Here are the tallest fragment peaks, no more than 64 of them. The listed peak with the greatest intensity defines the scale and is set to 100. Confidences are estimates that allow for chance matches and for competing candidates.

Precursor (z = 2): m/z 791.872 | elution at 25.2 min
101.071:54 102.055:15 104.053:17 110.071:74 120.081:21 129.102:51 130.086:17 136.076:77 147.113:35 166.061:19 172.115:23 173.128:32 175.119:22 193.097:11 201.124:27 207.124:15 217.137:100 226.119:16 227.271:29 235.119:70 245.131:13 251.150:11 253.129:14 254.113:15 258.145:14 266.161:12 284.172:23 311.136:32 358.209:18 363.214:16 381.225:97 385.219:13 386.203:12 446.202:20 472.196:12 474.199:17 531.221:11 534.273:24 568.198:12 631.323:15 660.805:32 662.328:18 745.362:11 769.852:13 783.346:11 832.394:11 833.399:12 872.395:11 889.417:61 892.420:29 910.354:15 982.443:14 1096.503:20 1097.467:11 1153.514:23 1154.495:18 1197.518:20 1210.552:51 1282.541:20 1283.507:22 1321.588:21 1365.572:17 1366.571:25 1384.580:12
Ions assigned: 101.071 is imm(Q) | 102.055 is imm(E) | 104.053 is imm(M) | 120.081 is imm(F) | 129.102 is y1-H2O | 130.086 is y1-NH3 | 147.113 is y1 | 217.137 is a2 | 245.131 is b2 | 258.145 is y2-NH3 | 385.219 is y3-H2O | 386.203 is y3-NH3 | 534.273 is y4 | 660.805 is y12-H2O^2 | 662.328 is y5 | 892.420 is y7 | 1096.503 is y9 | 1210.552 is y11 | 1321.588 is y12-NH3
Peptide matches: {"MIQGGGFTEQMQQK": 0.99}
Modified residues: none; Monoisotopic mass: 1581.7279 Da; Bond coverage: 7 of 13; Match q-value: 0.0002; Neutral mass: 1581.729 Da; Order not fixed by the main ion series: M1-I2, G6-F7, T8-E9, M11-Q13

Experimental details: Digested with trypsin. The fragments were produced by HCD.